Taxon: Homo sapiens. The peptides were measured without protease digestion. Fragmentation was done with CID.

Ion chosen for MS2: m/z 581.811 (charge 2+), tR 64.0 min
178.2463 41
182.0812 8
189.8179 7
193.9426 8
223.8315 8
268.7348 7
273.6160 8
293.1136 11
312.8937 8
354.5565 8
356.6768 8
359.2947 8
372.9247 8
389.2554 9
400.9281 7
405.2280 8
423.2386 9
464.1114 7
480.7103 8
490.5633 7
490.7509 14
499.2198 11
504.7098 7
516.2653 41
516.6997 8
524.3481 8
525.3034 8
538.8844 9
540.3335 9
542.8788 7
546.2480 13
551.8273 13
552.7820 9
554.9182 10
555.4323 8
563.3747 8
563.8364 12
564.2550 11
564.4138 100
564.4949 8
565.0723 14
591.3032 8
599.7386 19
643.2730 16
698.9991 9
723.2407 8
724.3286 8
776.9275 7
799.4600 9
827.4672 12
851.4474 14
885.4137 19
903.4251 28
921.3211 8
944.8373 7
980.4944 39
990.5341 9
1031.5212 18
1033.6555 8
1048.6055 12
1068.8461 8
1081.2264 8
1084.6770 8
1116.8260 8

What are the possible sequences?
* ATYYGSLFKL (confidence 99%)

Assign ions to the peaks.
m/z 827.47: y7
m/z 990.53: y8
m/z 499.22: b4
m/z 643.27: b6
m/z 903.43: b8
m/z 1031.52: b9
m/z 516.27: b9++
m/z 389.26: y3-H2O
m/z 405.23: y7-H2O++
m/z 885.41: b8-H2O

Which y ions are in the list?
y7 and y8.

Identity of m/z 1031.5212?
The ion observed at m/z 1031.5212 is b9. It represents the first 9 residues (ATYYGSLFK), charge 1+.